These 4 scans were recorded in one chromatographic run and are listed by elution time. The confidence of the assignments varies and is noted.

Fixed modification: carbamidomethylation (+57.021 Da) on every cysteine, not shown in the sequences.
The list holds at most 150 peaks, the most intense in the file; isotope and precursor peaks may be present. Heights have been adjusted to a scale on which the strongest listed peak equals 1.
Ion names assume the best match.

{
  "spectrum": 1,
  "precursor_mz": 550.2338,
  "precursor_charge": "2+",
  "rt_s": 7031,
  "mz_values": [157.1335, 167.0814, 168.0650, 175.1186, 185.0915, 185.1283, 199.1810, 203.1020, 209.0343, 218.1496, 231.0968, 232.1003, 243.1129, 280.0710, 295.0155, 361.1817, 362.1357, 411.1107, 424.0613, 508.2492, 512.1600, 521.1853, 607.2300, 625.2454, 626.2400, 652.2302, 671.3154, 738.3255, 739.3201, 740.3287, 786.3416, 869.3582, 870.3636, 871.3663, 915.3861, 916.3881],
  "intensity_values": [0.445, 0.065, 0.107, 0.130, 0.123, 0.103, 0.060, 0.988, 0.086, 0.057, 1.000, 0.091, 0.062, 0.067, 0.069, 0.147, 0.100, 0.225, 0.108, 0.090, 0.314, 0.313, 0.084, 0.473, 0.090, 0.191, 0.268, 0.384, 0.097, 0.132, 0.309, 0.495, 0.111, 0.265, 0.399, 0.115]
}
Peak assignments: no assignments
Possible identities: not identified

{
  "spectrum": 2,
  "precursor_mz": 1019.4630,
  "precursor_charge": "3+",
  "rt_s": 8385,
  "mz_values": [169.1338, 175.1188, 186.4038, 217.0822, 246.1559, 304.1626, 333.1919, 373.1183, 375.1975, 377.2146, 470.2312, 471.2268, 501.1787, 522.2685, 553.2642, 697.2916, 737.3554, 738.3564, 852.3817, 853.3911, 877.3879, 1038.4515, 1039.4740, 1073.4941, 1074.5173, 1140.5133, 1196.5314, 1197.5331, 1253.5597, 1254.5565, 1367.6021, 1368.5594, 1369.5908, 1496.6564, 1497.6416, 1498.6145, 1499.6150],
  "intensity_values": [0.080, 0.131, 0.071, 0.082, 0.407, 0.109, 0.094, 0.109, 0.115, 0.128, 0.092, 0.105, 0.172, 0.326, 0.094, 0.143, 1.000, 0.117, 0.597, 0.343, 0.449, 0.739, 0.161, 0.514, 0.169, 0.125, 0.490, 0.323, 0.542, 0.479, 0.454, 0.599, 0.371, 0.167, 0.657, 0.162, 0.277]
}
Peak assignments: no assignments
Possible identities: no reliable match

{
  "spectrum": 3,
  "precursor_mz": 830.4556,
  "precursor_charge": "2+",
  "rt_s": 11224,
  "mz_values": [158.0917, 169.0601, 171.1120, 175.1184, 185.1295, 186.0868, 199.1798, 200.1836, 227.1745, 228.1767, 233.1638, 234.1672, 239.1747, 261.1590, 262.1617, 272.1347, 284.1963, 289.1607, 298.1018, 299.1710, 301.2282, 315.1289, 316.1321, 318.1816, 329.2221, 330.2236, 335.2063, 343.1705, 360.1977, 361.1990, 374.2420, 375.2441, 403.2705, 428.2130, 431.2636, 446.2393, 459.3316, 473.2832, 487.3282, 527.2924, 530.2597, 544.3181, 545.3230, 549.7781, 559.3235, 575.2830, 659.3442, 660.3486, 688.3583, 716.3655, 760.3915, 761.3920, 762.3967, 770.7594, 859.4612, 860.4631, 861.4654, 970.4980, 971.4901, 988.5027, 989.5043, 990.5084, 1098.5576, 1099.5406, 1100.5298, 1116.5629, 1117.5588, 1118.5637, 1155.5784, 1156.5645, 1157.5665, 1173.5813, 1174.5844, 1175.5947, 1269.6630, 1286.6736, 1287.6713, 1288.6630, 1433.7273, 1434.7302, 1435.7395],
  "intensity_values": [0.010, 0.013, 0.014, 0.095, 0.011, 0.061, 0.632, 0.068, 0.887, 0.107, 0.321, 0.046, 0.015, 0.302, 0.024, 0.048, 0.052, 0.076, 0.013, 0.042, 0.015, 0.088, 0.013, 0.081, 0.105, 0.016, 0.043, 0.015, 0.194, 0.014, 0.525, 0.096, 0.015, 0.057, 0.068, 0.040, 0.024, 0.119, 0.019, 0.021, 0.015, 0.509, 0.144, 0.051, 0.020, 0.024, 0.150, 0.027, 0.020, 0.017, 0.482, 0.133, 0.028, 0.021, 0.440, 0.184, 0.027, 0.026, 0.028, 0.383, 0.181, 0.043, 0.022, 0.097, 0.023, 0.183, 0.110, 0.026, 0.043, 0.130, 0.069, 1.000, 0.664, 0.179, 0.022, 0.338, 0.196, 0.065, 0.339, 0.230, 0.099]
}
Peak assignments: no assignments
Possible identities: not identified

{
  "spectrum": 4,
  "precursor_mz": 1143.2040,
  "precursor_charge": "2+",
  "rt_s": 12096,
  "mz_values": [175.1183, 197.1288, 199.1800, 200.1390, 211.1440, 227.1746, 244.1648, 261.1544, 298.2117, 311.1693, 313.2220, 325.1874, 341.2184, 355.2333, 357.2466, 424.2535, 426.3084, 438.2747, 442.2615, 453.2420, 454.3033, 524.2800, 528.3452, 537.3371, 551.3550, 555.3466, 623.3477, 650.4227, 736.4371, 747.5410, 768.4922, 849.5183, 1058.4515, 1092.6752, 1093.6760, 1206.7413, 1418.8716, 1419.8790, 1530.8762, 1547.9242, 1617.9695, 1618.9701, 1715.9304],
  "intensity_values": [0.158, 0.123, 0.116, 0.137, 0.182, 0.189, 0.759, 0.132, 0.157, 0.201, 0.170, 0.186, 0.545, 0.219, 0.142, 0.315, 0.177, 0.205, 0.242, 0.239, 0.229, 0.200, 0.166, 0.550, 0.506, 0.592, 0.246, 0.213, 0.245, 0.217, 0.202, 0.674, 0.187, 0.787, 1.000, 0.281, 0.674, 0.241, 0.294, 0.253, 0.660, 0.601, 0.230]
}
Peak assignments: no assignments
Possible identities: unknown

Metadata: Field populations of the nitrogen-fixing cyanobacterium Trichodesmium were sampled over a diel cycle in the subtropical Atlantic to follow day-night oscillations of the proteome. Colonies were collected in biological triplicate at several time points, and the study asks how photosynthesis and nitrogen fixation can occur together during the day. The digestion used trypsin. Mass spectrometer used: Q Exactive HF.